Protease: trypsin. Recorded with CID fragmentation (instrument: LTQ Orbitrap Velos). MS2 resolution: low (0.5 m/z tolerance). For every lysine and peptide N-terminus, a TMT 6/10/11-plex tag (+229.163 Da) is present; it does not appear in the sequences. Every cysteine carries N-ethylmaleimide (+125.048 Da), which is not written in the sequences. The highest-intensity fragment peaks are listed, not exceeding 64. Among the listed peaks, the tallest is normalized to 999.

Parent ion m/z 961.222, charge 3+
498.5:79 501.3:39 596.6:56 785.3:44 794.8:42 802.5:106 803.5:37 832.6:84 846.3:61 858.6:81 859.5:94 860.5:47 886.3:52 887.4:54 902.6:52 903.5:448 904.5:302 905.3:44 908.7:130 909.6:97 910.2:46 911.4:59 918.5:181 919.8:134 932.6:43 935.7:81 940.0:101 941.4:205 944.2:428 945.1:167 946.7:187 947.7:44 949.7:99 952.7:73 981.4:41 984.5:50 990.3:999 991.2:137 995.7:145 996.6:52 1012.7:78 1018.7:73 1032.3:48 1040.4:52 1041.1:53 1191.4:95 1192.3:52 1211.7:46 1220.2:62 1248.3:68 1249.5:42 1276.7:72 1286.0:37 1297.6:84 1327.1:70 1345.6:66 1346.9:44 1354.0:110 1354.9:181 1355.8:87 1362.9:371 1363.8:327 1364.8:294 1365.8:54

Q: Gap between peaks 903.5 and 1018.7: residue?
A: The spacing of 115.2 matches aspartate (D), whose residue mass is 115.0.

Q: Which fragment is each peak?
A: 802.5 -> y7, 903.5 -> y8, 1018.7 -> y9, 944.2 -> y14++, 1012.7 -> y15++, 858.6 -> b4, 995.7 -> b5, 498.5 -> b5++, 596.6 -> b7++, 932.6 -> b10++, 990.3 -> b11++, 1297.6 -> b17++, 1191.4 -> y16++ or b15++, 803.5 -> y7 13C, 904.5 -> y8 13C, 996.6 -> b5 13C

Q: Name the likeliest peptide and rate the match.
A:
1. TLGKHPVSCKDTPGFIVNR, secure

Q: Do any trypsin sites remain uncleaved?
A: 2 missed: after K4 and K10.

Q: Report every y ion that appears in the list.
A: y7, y8, y9, y14 and y15.